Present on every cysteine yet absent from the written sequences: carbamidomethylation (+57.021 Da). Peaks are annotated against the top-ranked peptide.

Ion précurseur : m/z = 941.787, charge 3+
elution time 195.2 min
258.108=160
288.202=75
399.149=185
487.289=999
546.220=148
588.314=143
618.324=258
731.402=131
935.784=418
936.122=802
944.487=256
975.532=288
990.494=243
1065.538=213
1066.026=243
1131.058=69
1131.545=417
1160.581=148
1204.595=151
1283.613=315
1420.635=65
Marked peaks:
mz,ion
258.108,b2
399.149,b4-17
487.289,y5
546.220,b5-17
618.324,y6
731.402,y7
935.784,prec-18^3
936.122,prec-17^3
990.494,y9
1065.538,y21^2
1131.058,y22^2
1204.595,y23^2
1283.613,y25^2
Sequence: QESAFMEDARSPVGASGLMQLMPATAK
Assignment confidence: 90%
Other candidates: -
Elemental formula: C119H195N33O40S3
Calculated mass: 2822.3401 Da
Explained intensity: 71%
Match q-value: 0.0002
Protein's organism: Pseudomonas putida
Neutral mass: 2822.339 Da

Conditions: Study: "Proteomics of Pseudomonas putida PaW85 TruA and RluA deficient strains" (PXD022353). Organism(s): Pseudomonas putida KT2440. Peptides were produced with trypsin as the protease. The mass spectrometer was LTQ Orbitrap XL.